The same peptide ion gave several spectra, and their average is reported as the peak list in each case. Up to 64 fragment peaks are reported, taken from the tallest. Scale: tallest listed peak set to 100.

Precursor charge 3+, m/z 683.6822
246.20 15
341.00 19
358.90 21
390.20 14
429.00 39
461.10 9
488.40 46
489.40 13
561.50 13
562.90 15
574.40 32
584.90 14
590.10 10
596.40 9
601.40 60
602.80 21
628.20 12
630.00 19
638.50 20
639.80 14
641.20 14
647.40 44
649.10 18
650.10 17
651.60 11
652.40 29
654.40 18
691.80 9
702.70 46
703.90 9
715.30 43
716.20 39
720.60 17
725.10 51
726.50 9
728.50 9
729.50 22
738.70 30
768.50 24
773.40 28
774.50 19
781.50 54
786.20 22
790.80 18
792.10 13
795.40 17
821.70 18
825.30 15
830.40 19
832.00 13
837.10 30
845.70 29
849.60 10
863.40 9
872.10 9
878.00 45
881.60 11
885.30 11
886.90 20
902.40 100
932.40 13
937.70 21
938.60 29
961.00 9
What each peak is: y2 at 246.20 | y4 at 488.40 | y5 at 601.40 | y7 at 773.40 | y13^2 at 738.70 | y15^2 at 830.40 | y16^2 at 886.90 | b3 at 390.20 | b4 at 461.10 | b7 at 863.40 | b13^2 at 725.10 | b14^2 at 781.50 | y6-18 at 654.40 | b15-18^2 at 837.10 | b5 or b10^2 at 574.40 | y8 or b16^2 at 902.40 | y4+i at 489.40
Candidate sequences:
  FELALEC(cam)GNLETALELAR: 0.99
Mods: carbamidomethylation on C7
Theoretical neutral mass: 2048.0248 Da
Share of listed intensity explained: 38%
Cleavages seen: 9 of 17
From protein: Putative coatomer subunit alpha (SPBPJ4664.04, Q96WV5)
Protein's organism: Schizosaccharomyces pombe
Order not shown by the fragments: F1-E2, E6-C7, G8-E11, T12-A13, E15-L16, A17-R18

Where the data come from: Sample from Schizosaccharomyces pombe. The technique used to fragment the peptides was CID. Fragment m/z values are accurate only to about 0.5.